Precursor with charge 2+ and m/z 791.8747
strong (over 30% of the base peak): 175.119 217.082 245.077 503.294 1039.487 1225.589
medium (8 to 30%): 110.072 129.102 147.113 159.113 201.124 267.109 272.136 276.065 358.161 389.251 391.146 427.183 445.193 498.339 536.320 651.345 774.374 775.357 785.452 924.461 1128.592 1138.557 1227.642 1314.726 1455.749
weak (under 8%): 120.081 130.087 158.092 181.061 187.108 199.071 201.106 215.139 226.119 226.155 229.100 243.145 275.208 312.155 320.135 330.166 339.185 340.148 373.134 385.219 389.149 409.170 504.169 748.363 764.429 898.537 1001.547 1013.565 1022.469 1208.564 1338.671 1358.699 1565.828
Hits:
#1 DEISVDC[+57.0215]LDFNKK	0.99
PTMs: carbamidomethylation on C7
Formula: C67H107N17O25S
Calculated monoisotopic mass: 1581.7345 Da
Precursor mass error: +0.2 ppm
Matched intensity: 59%
Bond coverage: 11 of 12
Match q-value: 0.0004
Neutral mass: 1581.735 Da
Residues the ladder does not order: D1-E2
Assignments: 147.11 (y1) | 275.21 (y2) | 389.25 (y3) | 536.32 (y4) | 651.35 (y5) | 764.43 (y6) | 924.46 (y7) | 1039.49 (y8) | 1138.56 (y9) | 1225.59 (y10) | 1338.67 (y11) | 245.08 (b2) | 358.16 (b3) | 445.19 (b4) | 129.10 (y1-H2O) | 130.09 (y1-NH3) | 1022.47 (y8-NH3) | 1208.56 (y10-NH3) | 340.15 (b3-H2O) | 427.18 (b4-H2O) | 217.08 (a2) | 330.17 (a3) | 159.11 (internal SV-CO) | 187.11 (internal SV) | 201.12 (internal IS) | 243.15 (internal NK) | 276.07 (internal DC[+57.0215]) | 389.15 (internal DC[+57.0215]L) | 120.08 (imm(F))

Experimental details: Species in the dataset: Spodoptera frugiperda and Trichoplusia ni. Experimental condition: strain: Sf21; material: cells; extract: tryptic peptides, high pH reversed-phase prefractionated; method: MaxQuant Andromeda peak list, HCD FTMS. The digestion used trypsin. Charge deconvolution was applied to those fragments whose charge was readable.